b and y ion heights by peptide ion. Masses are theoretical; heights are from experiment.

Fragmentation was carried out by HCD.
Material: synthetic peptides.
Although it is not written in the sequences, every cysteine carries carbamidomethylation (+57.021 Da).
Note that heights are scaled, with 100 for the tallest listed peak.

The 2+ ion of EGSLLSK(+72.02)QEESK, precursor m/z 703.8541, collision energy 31
147.11 17 y1
187.07 9 b2
234.14 15 y2
274.10 31 b3
363.19 11 y3
387.19 16 b4
394.21 1 b7++
410.71 1 y6++
492.23 15 y4
500.27 4 b5
510.76 5 y8++
567.31 1 y9++
587.30 1 b6
610.82 1 y10++
620.29 16 y5
787.42 1 b7
820.40 29 y6
907.44 100 y7
915.48 1 b8
1020.52 45 y8
1133.60 6 y9
1220.64 3 y10

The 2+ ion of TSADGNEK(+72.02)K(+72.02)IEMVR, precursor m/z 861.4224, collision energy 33
175.12 79 y1
189.09 26 b2
260.12 5 b3
274.19 23 y2
375.15 11 b4
405.23 54 y3
432.17 3 b5
524.30 3 y7++
534.27 100 y4
546.22 4 b6
647.35 82 y5
675.26 6 b7
847.47 100 y6
875.37 5 b8
1047.59 87 y7
1075.49 3 b9
1176.63 55 y8
1290.67 27 y9
1347.69 56 y10
1462.72 37 y11
1533.76 14 y12

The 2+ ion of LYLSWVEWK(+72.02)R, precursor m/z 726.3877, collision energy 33
175.12 23 y1
277.15 59 b2
375.24 7 y2
390.24 6 b3
477.27 5 b4
561.31 20 y3
690.36 43 y4
789.43 54 y5
975.50 47 y6
1062.54 100 y7
1175.62 55 y8
1338.68 6 y9

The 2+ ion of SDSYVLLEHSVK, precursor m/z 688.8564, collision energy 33
147.11 22 y1
203.07 38 b2
246.18 9 y2
290.10 45 b3
333.21 15 y3
413.25 2 y7++
453.16 15 b4
462.78 5 y8++
470.27 33 y4
552.23 10 b5
587.83 5 y10++
599.31 27 y5
665.31 3 b6
712.40 48 y6
825.48 100 y7
924.55 54 y8
1087.61 11 y9
1174.65 14 y10

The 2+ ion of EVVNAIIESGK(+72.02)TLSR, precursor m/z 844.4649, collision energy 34
175.12 34 y1
229.12 26 b2
262.15 5 y2
328.19 5 b3
375.24 5 y3
442.23 5 b4
476.28 6 y4
513.27 21 b5
626.35 6 b6
676.40 3 y5
733.42 14 y6
820.45 32 y7
949.49 57 y8
1062.58 100 y9
1175.66 50 y10
1246.70 19 y11
1360.74 28 y12
1459.81 7 y13

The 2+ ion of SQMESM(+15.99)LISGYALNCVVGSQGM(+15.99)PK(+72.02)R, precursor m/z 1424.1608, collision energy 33
175.12 49 y1
216.10 74 b2
347.14 32 b3
472.29 100 y3
676.34 37 y5
804.40 36 y6
948.46 53 y8
1047.53 35 y9

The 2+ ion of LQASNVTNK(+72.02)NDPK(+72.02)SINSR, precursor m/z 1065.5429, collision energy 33
175.12 6 y1
242.15 20 b2
262.15 5 y2
313.19 8 b3
376.19 16 y3
400.22 2 b4
489.28 7 y4
514.26 3 b5
576.31 20 y5
613.33 5 b6
629.31 1 b11++
776.43 4 y6
873.48 100 y7
988.51 13 y8
1028.54 2 b9
1102.55 19 y9
1302.66 11 y10
1416.71 15 y11
1517.76 30 y12
1616.82 6 y13
1730.87 4 y14
1817.90 3 y15
1888.94 3 y16

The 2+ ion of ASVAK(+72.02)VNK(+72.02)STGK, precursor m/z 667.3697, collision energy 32
147.11 100 y1
159.08 15 b2
204.13 26 y2
258.14 85 b3
305.18 22 y3
329.18 26 b4
392.21 60 y4
503.28 5 y8++
515.28 14 b9++
529.30 9 b5
538.80 27 y9++
588.34 5 y10++
592.33 2 y5
628.37 3 b6
631.85 24 y11++
706.37 52 y6
805.44 94 y7
1005.56 55 y8
1076.59 74 y9

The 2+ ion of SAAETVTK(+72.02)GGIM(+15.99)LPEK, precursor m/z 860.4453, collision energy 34
147.11 8 y1
159.08 12 b2
230.11 14 b3
276.16 3 y2
359.16 7 b4
373.21 37 y3
460.20 5 b5
486.29 8 y4
530.79 2 y9++
559.27 1 b6
633.33 8 y5
746.41 2 y6
803.43 6 y7
860.45 100 y8
1060.57 12 y9
1161.62 32 y10
1260.69 7 y11
1361.73 7 y12
1490.78 1 y13